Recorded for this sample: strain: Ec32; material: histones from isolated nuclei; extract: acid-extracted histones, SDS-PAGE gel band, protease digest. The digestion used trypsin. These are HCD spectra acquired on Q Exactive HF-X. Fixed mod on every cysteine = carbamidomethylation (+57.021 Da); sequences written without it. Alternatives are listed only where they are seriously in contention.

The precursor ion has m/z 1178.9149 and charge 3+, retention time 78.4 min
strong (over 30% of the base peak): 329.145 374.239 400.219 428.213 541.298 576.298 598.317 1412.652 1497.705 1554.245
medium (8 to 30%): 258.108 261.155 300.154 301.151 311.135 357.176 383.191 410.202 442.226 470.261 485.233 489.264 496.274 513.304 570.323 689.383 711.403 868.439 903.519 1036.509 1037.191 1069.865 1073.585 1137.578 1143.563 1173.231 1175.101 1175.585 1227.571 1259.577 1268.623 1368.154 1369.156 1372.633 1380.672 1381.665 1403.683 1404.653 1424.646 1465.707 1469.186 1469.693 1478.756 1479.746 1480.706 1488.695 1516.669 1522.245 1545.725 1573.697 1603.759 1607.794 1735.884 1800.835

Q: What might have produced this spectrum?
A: AGAEVIGISSDADHTEFVKENNLSM[+15.9949]TLLSDIGGK
ID confidence: very high

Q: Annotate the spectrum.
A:
261.155 → y3 +GGK
374.239 → y4 +I
489.264 → y5 +D
576.298 → y6 +S
689.383 → y7 +L
903.519 → y9 +TL
1137.578 → y11 +SM[+15.9949]
1478.756 → y14 +NNL
1607.794 → y15 +E
1735.884 → y16 +K
868.439 → y16²⁺
1175.101 → y21²⁺
1369.156 → y25²⁺
1412.652 → y26²⁺ +S
1469.186 → y27²⁺ +I
1497.705 → y28²⁺ +G
1554.245 → y29²⁺ +I
329.145 → b4
428.213 → b5 +V
541.298 → b6 +I
598.317 → b7 +G
711.403 → b8 +I
1424.646 → b15
1073.585 → y11-CH4SO
1380.672 → y26-CH4SO²⁺
1403.683 → y26-H2O²⁺
1488.695 → y28-H2O²⁺
1545.725 → y29-NH3²⁺
311.135 → b4-H2O
410.202 → b5-H2O
301.151 → a4
400.219 → a5
513.304 → a6
570.323 → a7
1173.231 → parent-NH3³⁺
258.108 → int. GAE
300.154 → int. AEV
357.176 → int. GAEV
1469.693 → y27²⁺ 13C

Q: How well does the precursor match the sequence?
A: Computed m/z 1178.9138, giving +0.9 ppm error.

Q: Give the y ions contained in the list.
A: y3, y4, y5, y6, y7, y9, y11, y14, y15, y16, y21, y25, y26, y27, y28 and y29.

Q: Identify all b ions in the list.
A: b4, b5, b6, b7, b8 and b15.

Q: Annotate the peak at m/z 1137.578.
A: That peak, m/z 1137.578, is y11: the last 11 residues (SMTLLSDIGGK), charge 1+.